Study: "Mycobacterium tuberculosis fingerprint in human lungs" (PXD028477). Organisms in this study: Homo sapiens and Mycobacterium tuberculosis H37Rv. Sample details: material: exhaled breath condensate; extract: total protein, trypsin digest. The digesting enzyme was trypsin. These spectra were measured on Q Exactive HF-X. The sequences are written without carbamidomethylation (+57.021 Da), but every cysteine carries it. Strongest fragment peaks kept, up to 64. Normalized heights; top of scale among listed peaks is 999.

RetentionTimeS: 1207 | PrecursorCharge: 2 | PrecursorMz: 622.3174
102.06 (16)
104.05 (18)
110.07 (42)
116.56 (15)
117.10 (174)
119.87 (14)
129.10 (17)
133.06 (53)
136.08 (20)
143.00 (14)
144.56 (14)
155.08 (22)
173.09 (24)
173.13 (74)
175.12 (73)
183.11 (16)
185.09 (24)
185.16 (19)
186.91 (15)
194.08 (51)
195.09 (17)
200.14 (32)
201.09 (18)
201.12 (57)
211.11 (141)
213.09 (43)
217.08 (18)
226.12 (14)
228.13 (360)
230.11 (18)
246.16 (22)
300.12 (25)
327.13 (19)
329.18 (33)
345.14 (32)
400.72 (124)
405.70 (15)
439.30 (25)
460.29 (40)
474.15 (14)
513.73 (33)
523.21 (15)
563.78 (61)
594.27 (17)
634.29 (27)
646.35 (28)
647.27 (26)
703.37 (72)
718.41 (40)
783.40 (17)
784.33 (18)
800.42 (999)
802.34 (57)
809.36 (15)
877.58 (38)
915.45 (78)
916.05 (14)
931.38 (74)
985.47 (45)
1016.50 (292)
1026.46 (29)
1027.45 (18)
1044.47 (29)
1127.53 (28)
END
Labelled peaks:
102.06	immonium E
155.08	PG internal
173.09	TA internal
175.12	y1
185.09	DP-CO internal
200.14	a2
211.11	b2-NH3
213.09	DP internal
217.08	TD internal
228.13	b2
230.11	QT internal
246.16	y2
327.13	DPGG internal
329.18	b3
345.14	QTD internal
400.72	y8++
460.29	y4
563.78	y11-H2O++
646.35	y6
703.37	y7
783.40	y8-NH3
800.42	y8
915.45	y9
1016.50	y10
1127.53	y11-NH3
First choice: VQTDPGGEITAR [near certain, 99%]
Mods: none | Molecular formula: C51H86N16O20 | Theoretical neutral mass: 1242.6204 Da | Error: -0.1 ppm | Bond coverage: 8 of 11 | Protein match: Probable monoxygenase (Rv1393c, P71662) | Species: Mycobacterium tuberculosis